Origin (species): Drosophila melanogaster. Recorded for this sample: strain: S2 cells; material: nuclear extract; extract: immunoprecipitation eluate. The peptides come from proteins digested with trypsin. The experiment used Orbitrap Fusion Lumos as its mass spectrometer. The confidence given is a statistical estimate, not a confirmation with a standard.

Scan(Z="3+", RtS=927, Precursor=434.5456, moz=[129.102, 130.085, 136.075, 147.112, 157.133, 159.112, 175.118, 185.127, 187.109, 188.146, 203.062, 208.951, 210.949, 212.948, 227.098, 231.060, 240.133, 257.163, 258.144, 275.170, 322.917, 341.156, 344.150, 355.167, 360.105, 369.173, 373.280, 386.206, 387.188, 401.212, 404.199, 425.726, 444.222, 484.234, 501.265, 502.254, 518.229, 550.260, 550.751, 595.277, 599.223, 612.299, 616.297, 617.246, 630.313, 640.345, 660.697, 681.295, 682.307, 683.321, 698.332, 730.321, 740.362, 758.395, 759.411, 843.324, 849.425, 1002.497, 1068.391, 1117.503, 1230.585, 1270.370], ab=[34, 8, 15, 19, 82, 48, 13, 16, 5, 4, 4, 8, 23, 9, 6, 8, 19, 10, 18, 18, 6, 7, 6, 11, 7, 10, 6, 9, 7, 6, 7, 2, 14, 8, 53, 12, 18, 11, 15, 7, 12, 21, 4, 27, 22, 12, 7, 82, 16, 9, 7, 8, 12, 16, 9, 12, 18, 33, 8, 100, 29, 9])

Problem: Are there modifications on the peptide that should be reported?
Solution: None.

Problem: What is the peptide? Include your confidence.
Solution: ALDDEKEPEQK (very high)

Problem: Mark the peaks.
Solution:
| m/z | ion |
|---|---|
| 147.112 | y1+ |
| 275.170 | y2+ |
| 501.265 | y4+ |
| 630.313 | y5+ |
| 758.395 | y6+ |
| 444.222 | y7++ |
| 1117.503 | y9+ |
| 1230.585 | y10+ |
| 185.127 | b2+ |
| 129.102 | y1-H2O+ |
| 130.085 | y1-NH3+ |
| 258.144 | y2-NH3+ |
| 386.206 | y3-H2O+ |
| 387.188 | y3-NH3+ |
| 484.234 | y4-NH3+ |
| 612.299 | y5-H2O+ |
| 550.260 | y9-H2O++ |
| 550.751 | y9-NH3++ |
| 157.133 | a2+ |
| 231.060 | internal-DD |
| 360.105 | internal-DDE |

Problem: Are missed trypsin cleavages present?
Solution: Yes; the enzyme missed 1, after K6.

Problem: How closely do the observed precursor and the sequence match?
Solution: The deviation from the calculated m/z of 434.5455 is +0.2 ppm.

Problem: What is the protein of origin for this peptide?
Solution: LD45254p (anon-WO0118547.398, Q9V9U3), residues 265 to 275 (other genes whose proteins hold it: 4).

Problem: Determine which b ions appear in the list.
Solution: b2.